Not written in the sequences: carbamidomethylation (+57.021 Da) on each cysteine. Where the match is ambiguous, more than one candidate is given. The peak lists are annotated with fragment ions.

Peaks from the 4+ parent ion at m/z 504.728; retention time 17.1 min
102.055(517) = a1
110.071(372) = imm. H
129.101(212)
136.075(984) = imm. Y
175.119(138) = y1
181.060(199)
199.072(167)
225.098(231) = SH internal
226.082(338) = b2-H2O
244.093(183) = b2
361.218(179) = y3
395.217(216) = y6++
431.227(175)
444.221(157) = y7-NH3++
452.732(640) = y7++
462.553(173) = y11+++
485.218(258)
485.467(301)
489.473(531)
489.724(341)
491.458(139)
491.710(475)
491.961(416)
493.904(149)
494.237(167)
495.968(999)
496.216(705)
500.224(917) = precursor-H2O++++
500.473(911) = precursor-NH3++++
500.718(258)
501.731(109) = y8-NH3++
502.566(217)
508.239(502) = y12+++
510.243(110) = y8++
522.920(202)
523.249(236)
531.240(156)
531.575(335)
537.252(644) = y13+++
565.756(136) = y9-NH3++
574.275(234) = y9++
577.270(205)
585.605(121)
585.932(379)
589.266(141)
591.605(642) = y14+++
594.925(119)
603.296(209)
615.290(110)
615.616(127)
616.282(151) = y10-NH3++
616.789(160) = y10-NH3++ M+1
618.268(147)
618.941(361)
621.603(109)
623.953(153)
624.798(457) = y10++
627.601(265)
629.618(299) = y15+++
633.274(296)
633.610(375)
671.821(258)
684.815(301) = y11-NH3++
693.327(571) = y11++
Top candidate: ENYSHHTQDDRR[Deamidated]DVSR - low; alternatively ENYSHHTQDDR[Deamidated]RDVSR - low; alternatively ENYSHHTQ[Deamidated]DDRRDVSR - very low
These differ only in where the modification sits.
Precursor neutral mass: 2014.883 Da

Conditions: Organism of origin: Homo sapiens. Digestion of the proteins employed trypsin. Frag. method: HCD.